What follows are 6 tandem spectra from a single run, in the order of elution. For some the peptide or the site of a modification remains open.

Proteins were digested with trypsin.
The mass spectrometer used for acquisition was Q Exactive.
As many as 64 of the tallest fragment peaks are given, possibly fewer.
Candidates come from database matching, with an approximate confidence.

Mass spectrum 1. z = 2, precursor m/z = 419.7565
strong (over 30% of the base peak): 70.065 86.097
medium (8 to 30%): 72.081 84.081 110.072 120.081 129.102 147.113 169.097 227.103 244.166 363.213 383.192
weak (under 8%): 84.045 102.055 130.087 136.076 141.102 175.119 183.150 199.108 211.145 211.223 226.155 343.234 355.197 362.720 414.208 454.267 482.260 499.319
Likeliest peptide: LPEGVVPK
Probability: 90%
Other possibilities: none in contention
Matched intensity: 84%
Peaks accounted for: 70.065: Imm-P, 72.081: Imm-V, 84.045: Imm-E-H2O, 84.081: Imm-K-NH3, 86.097: Imm-L/I, 102.055: Imm-E, 129.102: y1-H2O+, 130.087: y1-NH3+, 147.113: y1+, 183.150: a2+, 199.108: int PE-CO, 211.145: b2+, 226.155: y2-H2O+, 227.103: int PE, 244.166: y2+, 343.234: y3+, 363.213: y7++, 383.192: int PEGV, 482.260: int PEGVV, 499.319: y5+

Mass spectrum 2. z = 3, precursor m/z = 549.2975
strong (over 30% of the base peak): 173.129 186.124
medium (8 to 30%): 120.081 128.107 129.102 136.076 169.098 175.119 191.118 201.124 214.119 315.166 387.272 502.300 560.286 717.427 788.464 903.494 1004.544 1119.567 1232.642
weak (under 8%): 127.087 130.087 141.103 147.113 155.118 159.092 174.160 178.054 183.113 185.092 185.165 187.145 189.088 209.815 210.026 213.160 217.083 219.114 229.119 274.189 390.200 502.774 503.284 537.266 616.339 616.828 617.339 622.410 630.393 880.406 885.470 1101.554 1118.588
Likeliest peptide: VNNSVQNRQNFVVK
Probability: 45%
Other possibilities: none in contention
Peaks accounted for: 120.081: Imm-F, 129.102: y1-H2O+, 130.087: y1-NH3+, 147.113: y1+, 173.129: y3++, 186.124: a2+, 214.119: b2+, 315.166: int SVQ

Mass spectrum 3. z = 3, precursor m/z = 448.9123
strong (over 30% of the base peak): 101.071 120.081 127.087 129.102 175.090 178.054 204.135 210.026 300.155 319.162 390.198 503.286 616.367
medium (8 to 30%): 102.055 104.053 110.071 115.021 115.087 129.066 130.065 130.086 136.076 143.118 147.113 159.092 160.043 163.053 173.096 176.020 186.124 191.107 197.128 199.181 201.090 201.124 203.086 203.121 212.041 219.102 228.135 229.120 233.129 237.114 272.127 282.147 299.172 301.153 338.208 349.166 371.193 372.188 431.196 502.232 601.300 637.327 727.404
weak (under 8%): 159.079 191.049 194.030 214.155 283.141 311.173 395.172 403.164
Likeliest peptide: AMVEAVQLIADGK
Probability: 99%
Other possibilities: none in contention
Matched intensity: 49%
Peaks accounted for: 101.071: Imm-Q, 102.055: Imm-E, 104.053: Imm-M, 129.102: y1-H2O+, 130.086: y1-NH3+, 147.113: y1+, 175.090: a2+, 186.124: y2-H2O+, 203.086: b2+, 204.135: y2+, 282.147: int VEA-H2O, 299.172: int AVQ, 300.155: int VEA, 301.153: y3-H2O+, 319.162: y3+, 372.188: y4-H2O+, 390.198: y4+, 431.196: b4+, 502.232: b5+, 503.286: y5+, 601.300: b6+, 616.367: y6+, 727.404: y7-NH3+

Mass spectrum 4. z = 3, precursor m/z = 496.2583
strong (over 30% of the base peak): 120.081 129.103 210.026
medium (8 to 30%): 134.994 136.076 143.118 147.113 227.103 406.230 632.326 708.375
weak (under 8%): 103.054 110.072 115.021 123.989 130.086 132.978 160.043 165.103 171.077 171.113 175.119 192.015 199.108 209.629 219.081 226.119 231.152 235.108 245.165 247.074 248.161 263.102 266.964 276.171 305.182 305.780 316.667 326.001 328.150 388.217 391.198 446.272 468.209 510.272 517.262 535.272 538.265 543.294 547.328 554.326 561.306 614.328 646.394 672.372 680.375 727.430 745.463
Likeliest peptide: GLFKDFFPETGTK
Probability: 99%
Other possibilities: none in contention
Matched intensity: 60%
Peaks accounted for: 120.081: Imm-F, 129.103: y1-H2O+, 130.086: y1-NH3+, 143.118: a2+, 147.113: y1+, 171.113: b2+, 199.108: int PE-CO, 227.103: int PE, 235.108: int DF-CO, 248.161: y2+, 263.102: int DF, 276.171: int FK, 305.182: y3+, 316.667: y6++, 328.150: int PET, 388.217: y4-H2O+, 391.198: int FKD, 406.230: y4+, 446.272: b4+, 517.262: y5-H2O+, 535.272: y5+, 538.265: int FKDF, 543.294: b5-H2O+, 561.306: b5+, 632.326: y6+, 680.375: a6+, 708.375: b6+

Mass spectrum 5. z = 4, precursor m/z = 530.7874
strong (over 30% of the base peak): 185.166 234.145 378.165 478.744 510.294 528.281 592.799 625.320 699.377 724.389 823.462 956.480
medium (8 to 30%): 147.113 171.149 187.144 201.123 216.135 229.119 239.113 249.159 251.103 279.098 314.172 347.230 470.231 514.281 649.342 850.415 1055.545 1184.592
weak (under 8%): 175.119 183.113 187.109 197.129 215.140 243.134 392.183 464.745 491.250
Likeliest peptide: KLRGEDQEVELVVDYISK
Probability: 99%
Other possibilities: none in contention
Matched intensity: 84%
Peaks accounted for: 147.113: y1+, 183.113: int IS-H2O, 201.123: int IS, 215.140: int EL-CO, 216.135: y2-H2O+, 229.119: int EV, 234.145: y2+, 243.134: int EL, 251.103: int DY-CO, 279.098: int DY, 314.172: int VVD, 347.230: y3+, 378.165: int VDY, 392.183: int DYI, 470.231: b8-NH3++, 478.744: b8++, 491.250: int VDYI, 510.294: y4+, 528.281: b9++, 592.799: b10++, 625.320: y5+, 649.342: b11++, 699.377: b6+, 724.389: y6+, 823.462: y7+, 956.480: b8+, 1055.545: b9+, 1184.592: b10+

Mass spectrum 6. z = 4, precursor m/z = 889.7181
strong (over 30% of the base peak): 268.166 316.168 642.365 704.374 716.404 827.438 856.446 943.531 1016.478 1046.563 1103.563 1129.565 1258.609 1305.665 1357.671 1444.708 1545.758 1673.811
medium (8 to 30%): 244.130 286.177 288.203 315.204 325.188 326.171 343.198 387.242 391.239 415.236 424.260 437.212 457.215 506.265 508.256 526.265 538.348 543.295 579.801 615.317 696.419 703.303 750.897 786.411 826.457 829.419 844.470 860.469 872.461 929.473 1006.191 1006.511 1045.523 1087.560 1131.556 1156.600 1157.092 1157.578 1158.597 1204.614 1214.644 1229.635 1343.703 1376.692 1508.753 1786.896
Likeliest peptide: VVSVGVPVAHALDPASQAALQTSVELC(cam)C(cam)GTHLLR
Probability: 90%
Other possibilities: none in contention
Matched intensity: 41%
Peaks accounted for: 244.130: int SVG, 268.166: b3-H2O+, 286.177: b3+, 288.203: y2+, 325.188: int LQT-H2O, 326.171: int LDP, 343.198: int LQT, 424.260: b5-H2O+, 526.265: int PASQAA, 538.348: y4+, 696.419: y6+, 856.446: y7+, 929.473: y16++, 1016.478: y8+, 1129.565: y9+, 1258.609: y10+, 1357.671: y11+, 1444.708: y12+, 1545.758: y13+, 1673.811: y14+, 1786.896: y15+